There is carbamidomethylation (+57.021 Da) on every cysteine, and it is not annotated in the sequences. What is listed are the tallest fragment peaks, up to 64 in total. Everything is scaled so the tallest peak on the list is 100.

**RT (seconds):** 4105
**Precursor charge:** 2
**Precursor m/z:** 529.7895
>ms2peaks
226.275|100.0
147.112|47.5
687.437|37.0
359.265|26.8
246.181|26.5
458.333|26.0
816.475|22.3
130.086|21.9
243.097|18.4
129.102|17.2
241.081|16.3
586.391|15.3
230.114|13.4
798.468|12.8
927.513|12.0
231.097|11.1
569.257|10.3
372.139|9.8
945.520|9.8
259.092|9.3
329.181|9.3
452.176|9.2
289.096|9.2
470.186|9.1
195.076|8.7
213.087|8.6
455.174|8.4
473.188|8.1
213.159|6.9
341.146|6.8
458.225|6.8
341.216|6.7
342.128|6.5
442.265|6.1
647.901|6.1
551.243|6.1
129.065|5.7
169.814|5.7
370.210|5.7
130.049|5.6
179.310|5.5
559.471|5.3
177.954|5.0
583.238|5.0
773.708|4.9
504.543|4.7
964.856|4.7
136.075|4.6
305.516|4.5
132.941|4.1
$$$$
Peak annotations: y1 +K at 147.112; y2 +V at 246.181; y3 +L at 359.265; y4 +V at 458.333; y5 +Q at 586.391; y6 +T at 687.437; y7 +E at 816.475; y8 +E at 945.520; b2 +(+42.01)-AE at 243.097; b3 +E at 372.139; b4 +T at 473.188; y1-H2O at 129.102; y1-NH3 at 130.086; y7-H2O at 798.468; y8-H2O at 927.513; b4-H2O at 455.174; b5-H2O at 583.238; int(ET-H2O) at 213.087; int(VL) at 213.159; int(TQ) at 230.114; int(ET) at 231.097; int(EE-H2O) at 241.081; int(EE) at 259.092; int(TQV) at 329.181; int(QVL) at 341.216; int(TQVL) at 442.265; int(ETQV) at 458.225
Ranked matches:
- (+42.01)-AEETQVLVK, 0.99
Error: -1.0 ppm; Matched intensity: 64%; Bonds covered: 8 of 8; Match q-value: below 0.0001; Residues the ladder does not order: none

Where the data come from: The study's record names Synechocystis sp. PCC 6803 and Chlamydomonas reinhardtii. The sample: extract: co-immunoprecipitation eluate, in-gel trypsin digest. Proteolysis: trypsin. Fragmentation type: HCD.